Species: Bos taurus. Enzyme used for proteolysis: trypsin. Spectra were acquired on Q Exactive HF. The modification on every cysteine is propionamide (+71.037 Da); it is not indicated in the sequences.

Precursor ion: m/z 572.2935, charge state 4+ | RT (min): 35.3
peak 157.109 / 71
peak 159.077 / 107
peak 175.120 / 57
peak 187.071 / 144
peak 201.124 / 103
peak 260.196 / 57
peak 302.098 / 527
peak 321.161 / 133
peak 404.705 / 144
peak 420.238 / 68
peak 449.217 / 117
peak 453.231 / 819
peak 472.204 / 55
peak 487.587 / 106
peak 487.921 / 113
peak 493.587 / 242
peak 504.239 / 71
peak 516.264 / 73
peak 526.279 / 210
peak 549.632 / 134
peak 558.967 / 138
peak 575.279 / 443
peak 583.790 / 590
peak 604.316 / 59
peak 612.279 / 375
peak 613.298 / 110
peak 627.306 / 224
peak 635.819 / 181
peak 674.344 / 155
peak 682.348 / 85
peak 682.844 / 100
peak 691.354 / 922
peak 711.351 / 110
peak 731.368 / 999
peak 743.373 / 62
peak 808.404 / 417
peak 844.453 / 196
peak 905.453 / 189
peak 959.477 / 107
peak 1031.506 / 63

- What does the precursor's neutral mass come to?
  2285.145 Da, the result of (m/z minus 1.00728) times 4.

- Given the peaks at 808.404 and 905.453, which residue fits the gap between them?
  The residue mass of proline (P) is 97.053, which matches the gap of 97.049.

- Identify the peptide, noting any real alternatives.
  RPLGQMRPDDSKPPVYGACK (99%)

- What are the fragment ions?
  b3-H2O²⁺ (175.12), y2 (321.16), y7²⁺ (404.71), b7²⁺ (420.24), y4 (449.22), y8²⁺ (453.23), b13³⁺ (493.59), b9²⁺ (526.28), b15³⁺ (558.97), b10-NH3²⁺ (575.28), b10²⁺ (583.79), y5 (612.28), b11²⁺ (627.31), b12-H2O²⁺ (682.35), b12-NH3²⁺ (682.84), b12²⁺ (691.35), y6 (711.35), b13-NH3²⁺ (731.37), y7 (808.40), y8 (905.45)
Likely also present: DADIGVAEAER [z=2] - b2 (187.07), b3 (302.10), b5 (472.20), y4 (504.24), y6 (674.34), y8 (844.45), y9 (959.48)